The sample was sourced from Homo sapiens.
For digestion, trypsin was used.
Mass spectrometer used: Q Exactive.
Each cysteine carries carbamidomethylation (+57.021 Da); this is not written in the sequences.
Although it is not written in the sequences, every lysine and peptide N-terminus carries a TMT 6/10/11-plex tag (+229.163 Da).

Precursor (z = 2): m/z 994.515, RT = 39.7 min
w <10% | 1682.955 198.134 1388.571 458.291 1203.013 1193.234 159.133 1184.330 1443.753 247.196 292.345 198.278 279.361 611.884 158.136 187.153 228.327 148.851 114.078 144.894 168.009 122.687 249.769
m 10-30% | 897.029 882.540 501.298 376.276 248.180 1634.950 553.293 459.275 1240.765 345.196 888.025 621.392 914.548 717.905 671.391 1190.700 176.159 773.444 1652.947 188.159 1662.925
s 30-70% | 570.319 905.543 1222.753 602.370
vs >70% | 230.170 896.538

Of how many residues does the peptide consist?
Peptide length = 10 residues.

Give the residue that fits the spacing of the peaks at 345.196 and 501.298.
They sit 156.102 apart, and that matches arginine (R) (residue mass 156.101).

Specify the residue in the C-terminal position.
Lysine, written K.

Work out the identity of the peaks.
y1 +K = 376.276, y3 +PE = 602.370, b1 +D = 345.196, b2 +R = 501.298, y4-H3PO4 = 671.391, y7-H3PO4 = 1222.753, y7-H3PO4^2 = 611.884, y9-H3PO4^2 = 773.444, b3-H3PO4 = 570.319, intact tag = 230.170

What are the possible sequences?
DRS(ph)PPKS(ph)PEK - 0.99

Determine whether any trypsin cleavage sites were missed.
2 skipped, after R2 and K6.

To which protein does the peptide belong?
Serine/arginine repetitive matrix protein 2 (SRRM2, Q9UQ35), residues 402 to 411.

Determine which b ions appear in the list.
b1 and b2.

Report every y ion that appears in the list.
y1 and y3.